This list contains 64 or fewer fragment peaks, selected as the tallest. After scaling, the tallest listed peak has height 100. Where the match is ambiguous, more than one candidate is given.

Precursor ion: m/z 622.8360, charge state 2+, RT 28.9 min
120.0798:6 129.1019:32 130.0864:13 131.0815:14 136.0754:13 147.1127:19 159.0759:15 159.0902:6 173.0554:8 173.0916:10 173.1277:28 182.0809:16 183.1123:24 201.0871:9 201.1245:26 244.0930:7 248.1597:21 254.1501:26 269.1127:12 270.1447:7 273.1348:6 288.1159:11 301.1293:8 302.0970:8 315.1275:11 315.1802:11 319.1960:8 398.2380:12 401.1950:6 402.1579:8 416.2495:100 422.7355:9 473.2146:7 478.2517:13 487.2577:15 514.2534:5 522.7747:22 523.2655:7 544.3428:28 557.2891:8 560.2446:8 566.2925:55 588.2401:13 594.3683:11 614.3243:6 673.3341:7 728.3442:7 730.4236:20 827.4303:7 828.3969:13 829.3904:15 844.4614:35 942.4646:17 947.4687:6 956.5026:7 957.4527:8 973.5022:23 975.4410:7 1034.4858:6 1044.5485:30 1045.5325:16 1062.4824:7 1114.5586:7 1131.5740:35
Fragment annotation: 147.1127 (y1 +K) | 248.1597 (y2 +T) | 319.1960 (y3 +A) | 416.2495 (y4 +P) | 544.3428 (y5 +K) | 730.4236 (y6 +W) | 844.4614 (y7 +N) | 422.7355 (y7²⁺) | 973.5022 (y8 +E) | 487.2577 (y8²⁺) | 1044.5485 (y9 +A) | 522.7747 (y9²⁺) | 1131.5740 (y10 +S) | 566.2925 (y10²⁺) | 201.1245 (b2 +IS) | 129.1019 (y1-H2O) | 130.0864 (y1-NH3) | 398.2380 (y4-H2O) | 827.4303 (y7-NH3) | 478.2517 (y8-H2O²⁺) | 1114.5586 (y10-NH3) | 557.2891 (y10-H2O²⁺) | 183.1123 (b2-H2O) | 254.1501 (b3-H2O) | 173.1277 (a2) | 614.3243 (prec-NH3²⁺) | 131.0815 (internal SA-CO) | 159.0759 (internal SA) | 173.0916 (internal AT) | 201.0871 (internal AE) | 244.0930 (internal EN) | 270.1447 (internal PAT) | 273.1348 (internal NW-CO) | 288.1159 (internal SAE) | 301.1293 (internal NW) | 315.1275 (internal AEN) | 315.1802 (internal WK) | 402.1579 (internal SAEN) | 159.0902 (W immonium)
Candidate peptides:
1. ISAENWKPATK | very strong, 99%
Molecular formula: C56H89N15O17; Calculated monoisotopic mass: 1243.6561 Da; Precursor error: +1.1 ppm; Explained intensity: 76%; Bonds covered: 10 of 10; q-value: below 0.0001; Measured neutral mass: 1243.657 Da; Cleavage: one end was not made by the enzyme

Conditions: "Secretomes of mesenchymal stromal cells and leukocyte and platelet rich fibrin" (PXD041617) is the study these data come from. Sample species: Homo sapiens. Sample details: material: L-PRF conditioned medium; extract: conditioned medium, 3 kDa ultrafiltration. Cleaved with trypsin. Measured on LTQ Orbitrap Elite (HCD).